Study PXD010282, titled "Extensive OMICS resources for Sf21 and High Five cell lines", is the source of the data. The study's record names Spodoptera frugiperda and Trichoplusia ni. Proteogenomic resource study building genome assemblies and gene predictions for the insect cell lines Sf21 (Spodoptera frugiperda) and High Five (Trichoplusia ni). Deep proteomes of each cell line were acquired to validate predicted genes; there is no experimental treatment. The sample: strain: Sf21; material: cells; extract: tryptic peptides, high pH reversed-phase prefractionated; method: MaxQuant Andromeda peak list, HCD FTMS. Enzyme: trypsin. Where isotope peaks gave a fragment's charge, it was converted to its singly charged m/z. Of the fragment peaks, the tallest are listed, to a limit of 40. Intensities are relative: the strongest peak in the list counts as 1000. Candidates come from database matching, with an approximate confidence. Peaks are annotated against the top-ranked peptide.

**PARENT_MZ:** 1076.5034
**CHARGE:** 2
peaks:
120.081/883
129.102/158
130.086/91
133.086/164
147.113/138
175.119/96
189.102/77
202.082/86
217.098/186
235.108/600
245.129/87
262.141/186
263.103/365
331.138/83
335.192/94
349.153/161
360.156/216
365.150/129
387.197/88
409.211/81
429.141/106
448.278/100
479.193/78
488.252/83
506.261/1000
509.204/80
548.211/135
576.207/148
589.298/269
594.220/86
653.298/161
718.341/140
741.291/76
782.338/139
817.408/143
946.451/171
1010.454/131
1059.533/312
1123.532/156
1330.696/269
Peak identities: 147.113 y1, 262.141 y2, 409.211 y3, 506.261 y4, 653.298 y5, 782.338 y6, 1010.454 y8, 1123.532 y9, 263.103 b2, 129.102 y1-H2O, 130.086 y1-NH3, 488.252 y4-H2O, 589.298 y5-CH4SO, 718.341 y6-CH4SO, 817.408 y7-CH4SO, 946.451 y8-CH4SO, 1059.533 y9-CH4SO, 1330.696 y12-CH4SO, 479.193 b4-H2O, 594.220 b5-NH3, 741.291 b6-NH3, 235.108 a2, 202.082 internal SN, 245.129 internal PF, 331.138 internal FSN-H2O, 349.153 internal FSN, 360.156 internal PFD, 120.081 imm F
Candidate: N[Deamidated]FFSNFGTIIEVEM[Oxidation]PFDK
Confidence in the match: 95%
Modifications: deamidation on N1 and oxidation on M14 | Theoretical neutral mass: 2150.9871 Da | Mass error: +2.4 ppm | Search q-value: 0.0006 | Order not shown by the fragments: N1-F2, F3-I9, E11-V12